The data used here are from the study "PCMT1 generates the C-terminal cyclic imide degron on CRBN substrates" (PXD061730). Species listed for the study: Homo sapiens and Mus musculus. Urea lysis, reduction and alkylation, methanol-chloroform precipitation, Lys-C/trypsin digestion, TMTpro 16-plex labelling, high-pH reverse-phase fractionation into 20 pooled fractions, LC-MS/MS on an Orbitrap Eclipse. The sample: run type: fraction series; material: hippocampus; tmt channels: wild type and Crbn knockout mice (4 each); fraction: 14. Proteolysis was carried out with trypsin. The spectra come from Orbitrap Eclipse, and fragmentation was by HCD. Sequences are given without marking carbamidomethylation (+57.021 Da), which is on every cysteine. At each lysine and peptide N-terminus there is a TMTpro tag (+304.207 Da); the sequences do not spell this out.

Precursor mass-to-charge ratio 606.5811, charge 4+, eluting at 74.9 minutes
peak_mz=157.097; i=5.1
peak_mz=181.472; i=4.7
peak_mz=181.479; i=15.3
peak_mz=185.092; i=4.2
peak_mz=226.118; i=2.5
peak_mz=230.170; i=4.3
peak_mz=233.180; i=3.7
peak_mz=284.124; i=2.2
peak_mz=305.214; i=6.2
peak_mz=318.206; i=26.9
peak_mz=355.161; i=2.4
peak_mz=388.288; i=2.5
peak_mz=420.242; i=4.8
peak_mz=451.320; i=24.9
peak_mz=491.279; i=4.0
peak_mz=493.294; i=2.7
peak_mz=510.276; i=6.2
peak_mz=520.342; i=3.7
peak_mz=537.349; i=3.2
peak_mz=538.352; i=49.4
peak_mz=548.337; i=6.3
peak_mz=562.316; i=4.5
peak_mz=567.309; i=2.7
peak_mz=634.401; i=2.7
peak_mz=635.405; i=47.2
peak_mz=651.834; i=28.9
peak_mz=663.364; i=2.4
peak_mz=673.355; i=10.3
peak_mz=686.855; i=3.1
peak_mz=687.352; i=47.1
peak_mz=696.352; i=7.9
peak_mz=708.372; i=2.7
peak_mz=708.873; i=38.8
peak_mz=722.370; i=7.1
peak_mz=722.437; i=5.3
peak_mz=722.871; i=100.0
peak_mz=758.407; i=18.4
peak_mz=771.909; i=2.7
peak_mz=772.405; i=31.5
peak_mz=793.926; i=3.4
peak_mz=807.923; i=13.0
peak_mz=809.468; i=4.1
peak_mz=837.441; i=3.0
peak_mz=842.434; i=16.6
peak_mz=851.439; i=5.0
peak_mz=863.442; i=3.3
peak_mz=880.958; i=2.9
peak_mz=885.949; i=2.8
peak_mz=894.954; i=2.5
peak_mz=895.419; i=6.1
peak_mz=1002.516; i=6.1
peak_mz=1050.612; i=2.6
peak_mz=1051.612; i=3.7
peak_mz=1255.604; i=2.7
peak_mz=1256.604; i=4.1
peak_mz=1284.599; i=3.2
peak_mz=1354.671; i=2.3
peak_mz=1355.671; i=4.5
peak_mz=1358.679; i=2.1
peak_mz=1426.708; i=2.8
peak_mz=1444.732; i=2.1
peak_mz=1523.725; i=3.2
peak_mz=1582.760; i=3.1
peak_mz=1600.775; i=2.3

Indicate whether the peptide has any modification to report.
No.

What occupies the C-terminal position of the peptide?
Lysine (K)

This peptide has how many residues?
It has 19 residues.

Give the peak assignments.
451.32 [y1 +K], 538.35 [y2 +S], 635.41 [y3 +P], 318.21 [y3++], 722.44 [y4 +S], 809.47 [y5 +S], 1050.61 [y8 +AVA], 491.28 [b2 +GE], 562.32 [b3 +A], 663.36 [b4 +T], 863.44 [b6 +AE], 510.28 [b7++ +R], 651.83 [b10++ +PGE], 687.35 [b11++ +A], 1444.73 [b12 +A], 722.87 [b12++], 772.41 [b13++ +V], 807.92 [b14++ +A], 851.44 [b15++ +S], 894.95 [b16++ +S], 520.34 [y2-H2O], 1002.52 [b7-NH3], 842.43 [b15-H2O++], 885.95 [b16-H2O++], 157.10 [internal SP-CO], 185.09 [internal SP], 284.12 [internal PGE], 355.16 [internal PGEA], 305.21 [cleaved tag]

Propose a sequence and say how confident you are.
GEATAERPGEAAVASSPSK (0.99)

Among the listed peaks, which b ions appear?
b2, b3, b4, b6, b7, b10, b11, b12, b13, b14, b15 and b16.

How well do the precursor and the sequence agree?
From the calculated m/z, 606.5810, an error of +0.2 ppm follows.